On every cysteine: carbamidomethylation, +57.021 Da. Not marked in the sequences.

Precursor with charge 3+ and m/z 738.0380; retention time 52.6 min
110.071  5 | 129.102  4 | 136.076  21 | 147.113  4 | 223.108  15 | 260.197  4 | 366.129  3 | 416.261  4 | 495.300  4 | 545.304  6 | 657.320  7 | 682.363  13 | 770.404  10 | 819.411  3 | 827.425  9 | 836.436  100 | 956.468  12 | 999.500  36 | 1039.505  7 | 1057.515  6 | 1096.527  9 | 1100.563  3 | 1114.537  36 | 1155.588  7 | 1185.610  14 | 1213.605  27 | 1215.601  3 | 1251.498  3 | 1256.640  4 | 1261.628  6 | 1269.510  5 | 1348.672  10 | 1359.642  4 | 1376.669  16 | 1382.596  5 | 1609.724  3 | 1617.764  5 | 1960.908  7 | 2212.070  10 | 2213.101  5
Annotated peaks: 416.261 = y4; 545.304 = y5; 682.363 = y6; 836.436 = y8; 999.500 = y9; 1155.588 = y11; 1256.640 = y12; 657.320 = b5; 770.404 = b6; 827.425 = b7; 956.468 = b8; 1057.515 = b9; 1114.537 = b10; 1213.605 = b11; 1376.669 = b12; 819.411 = y8-NH3; 1039.505 = b9-H2O; 1096.527 = b10-H2O; 1359.642 = b12-NH3; 1185.610 = a11; 1348.672 = a12; 110.071 = immonium H; 136.076 = immonium Y
Potential peptides:
#1 RIEEELGETGVYPGHEALGR - 99%
Monoisotopic mass: 2211.0920 Da
Bond coverage: 11 of 19
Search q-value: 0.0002
Specificity: one end was not made by the enzyme
Residues the ladder does not order: R1-E5, P13-G14, A17-R20

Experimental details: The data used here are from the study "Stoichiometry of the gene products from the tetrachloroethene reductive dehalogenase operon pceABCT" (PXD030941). The sample was digested using trypsin. Measured on Orbitrap Exploris 480.